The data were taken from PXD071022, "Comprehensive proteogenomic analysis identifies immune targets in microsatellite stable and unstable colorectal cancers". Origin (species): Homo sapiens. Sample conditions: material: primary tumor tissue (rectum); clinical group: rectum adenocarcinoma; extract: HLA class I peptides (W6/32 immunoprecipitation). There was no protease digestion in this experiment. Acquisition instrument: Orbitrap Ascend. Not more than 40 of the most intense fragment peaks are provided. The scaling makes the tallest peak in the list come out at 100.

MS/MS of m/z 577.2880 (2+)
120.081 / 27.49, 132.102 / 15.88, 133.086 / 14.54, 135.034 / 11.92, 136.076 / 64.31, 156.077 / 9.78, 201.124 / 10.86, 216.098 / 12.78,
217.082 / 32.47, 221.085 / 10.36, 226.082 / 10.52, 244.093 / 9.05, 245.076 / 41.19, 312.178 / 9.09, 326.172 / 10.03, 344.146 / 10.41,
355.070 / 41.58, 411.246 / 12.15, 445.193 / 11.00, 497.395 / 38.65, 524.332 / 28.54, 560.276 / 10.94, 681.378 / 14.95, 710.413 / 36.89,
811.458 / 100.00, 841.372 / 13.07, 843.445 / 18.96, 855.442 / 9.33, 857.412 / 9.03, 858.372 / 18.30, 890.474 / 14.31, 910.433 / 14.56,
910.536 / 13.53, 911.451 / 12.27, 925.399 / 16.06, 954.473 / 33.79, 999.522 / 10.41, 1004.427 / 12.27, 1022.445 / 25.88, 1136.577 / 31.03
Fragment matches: {"136.076": "Y immonium", "954.473": "y7", "132.102": "y1", "890.474": "y7-CH4SO"}
Candidate: AQM[+15.9949]DYQLRL (0.45)
Precursor neutral mass: 1152.561 Da
Looks chimeric with: DEVTWLVRH (2+), giving y1 156.077, b2 245.076, y2 312.178, b3 344.146, y3 411.246, b4 445.193, y4 524.332, y5 710.413, y6 811.458, b8 999.522